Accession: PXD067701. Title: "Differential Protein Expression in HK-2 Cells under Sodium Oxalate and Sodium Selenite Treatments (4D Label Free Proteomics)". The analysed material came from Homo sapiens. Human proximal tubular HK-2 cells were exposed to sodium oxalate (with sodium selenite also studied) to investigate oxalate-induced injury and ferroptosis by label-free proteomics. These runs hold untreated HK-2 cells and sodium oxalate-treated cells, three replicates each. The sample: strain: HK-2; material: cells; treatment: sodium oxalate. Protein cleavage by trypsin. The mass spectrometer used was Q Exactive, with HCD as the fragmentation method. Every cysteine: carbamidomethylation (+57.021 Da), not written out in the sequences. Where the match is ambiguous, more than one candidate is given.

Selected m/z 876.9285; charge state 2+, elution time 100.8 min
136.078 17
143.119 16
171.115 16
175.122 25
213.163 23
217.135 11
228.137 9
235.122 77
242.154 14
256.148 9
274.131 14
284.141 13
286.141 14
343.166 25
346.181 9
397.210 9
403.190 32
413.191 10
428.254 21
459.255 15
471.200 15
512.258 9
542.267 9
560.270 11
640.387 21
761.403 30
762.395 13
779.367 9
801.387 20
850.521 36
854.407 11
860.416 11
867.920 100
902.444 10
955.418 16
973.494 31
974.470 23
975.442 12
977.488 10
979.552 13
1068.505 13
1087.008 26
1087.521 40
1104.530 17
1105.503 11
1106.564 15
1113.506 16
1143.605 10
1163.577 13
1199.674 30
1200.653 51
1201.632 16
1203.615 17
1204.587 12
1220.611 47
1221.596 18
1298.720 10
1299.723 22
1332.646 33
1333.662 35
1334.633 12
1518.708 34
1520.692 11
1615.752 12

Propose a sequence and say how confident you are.
HPWEVMPDLYFYR
Reliability: 99%

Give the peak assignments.
136.08	immonium Y
175.12	y1
235.12	b2
403.19	b3-H2O
512.26	internal PWEV
761.40	y5
867.92	prec-H2O++
973.49	y7
1087.52	b9-H2O
1104.53	y8
1105.50	b9
1203.62	y9
1332.65	y10
1518.71	y11
1615.75	y12

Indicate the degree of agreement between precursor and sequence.
The calculated m/z comes out at 876.9138, for an error of +16.8 ppm.

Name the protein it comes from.
Small ribosomal subunit protein uS2B (RPSA2, A0A8I5KQE6), residues 193 to 205; it is shared, with other genes numbering 1.

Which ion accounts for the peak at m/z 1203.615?
Assignment for m/z 1203.615: y9, i.e. the last 9 residues (VMPDLYFYR), charge 1+.